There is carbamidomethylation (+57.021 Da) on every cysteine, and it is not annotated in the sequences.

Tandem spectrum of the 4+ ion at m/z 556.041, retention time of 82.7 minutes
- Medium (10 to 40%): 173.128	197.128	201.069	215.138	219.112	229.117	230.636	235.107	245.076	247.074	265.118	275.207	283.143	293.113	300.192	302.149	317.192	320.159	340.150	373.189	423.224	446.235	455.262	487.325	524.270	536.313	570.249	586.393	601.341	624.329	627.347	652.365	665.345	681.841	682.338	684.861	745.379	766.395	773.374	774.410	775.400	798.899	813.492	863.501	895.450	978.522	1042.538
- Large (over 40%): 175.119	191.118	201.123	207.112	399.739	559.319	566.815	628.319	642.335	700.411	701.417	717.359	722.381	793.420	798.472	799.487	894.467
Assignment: VKVDGQFYELDEPPTLDKK
Reliability: 0.90
Mods: none; Calculated monoisotopic mass: 2220.1314 Da; Cleavages seen: 6 of 18; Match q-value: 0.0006; Taxon: Ruegeria pomeroyi; Precursor neutral mass: 2220.135 Da; Order not shown by the fragments: V1-Q6, Y8-L10, D11-E12, P14-D17
Marked peaks: 275.21 (y2), 701.42 (y6), 798.47 (y7), 399.74 (y7++), 1042.54 (y9), 627.35 (b6), 774.41 (b7)

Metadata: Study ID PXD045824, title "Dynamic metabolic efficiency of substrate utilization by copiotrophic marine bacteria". Species in the dataset: Alteromonas macleodii and Ruegeria pomeroyi DSS-3. Conditions of this sample: strain: DSS-3; material: cells; medium: glucose + acetate. Protein cleavage by trypsin. MS instrument: Orbitrap Fusion.